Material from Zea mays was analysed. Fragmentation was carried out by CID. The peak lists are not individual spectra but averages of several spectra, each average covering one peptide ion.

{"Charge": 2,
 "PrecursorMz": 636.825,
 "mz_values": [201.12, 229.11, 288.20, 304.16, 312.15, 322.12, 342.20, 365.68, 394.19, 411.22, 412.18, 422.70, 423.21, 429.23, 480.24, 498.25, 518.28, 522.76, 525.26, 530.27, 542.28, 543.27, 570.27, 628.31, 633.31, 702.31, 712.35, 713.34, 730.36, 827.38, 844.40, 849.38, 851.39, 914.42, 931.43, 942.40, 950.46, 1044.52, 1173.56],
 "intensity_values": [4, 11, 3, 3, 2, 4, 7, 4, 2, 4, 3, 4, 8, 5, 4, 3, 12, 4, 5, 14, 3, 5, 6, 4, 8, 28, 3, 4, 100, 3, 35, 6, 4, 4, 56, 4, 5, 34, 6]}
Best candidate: VELSNPDTELR
Reliability: 0.99
Runners-up: none
Modifications: none
Molecular formula: C53H89N15O21
Theoretical neutral mass: 1271.6357 Da
Explained intensity: 76%
Residues the ladder does not order: T8-E9, L10-R11
Fragment ions:
mz,ion
201.12,a2
229.11,b2
288.20,y2
342.20,b3
365.68,y6^2+
411.22,b4-H2O
422.70,y7^2+
429.23,b4
518.28,y4
522.76,y9^2+
525.26,b5-H2O
543.27,b5
628.31,precursor-NH3^2+
633.31,y5
712.35,y6-H2O
713.34,y6-NH3
730.36,y6
827.38,y7-NH3
844.40,y7
931.43,y8
1044.52,y9
1173.56,y10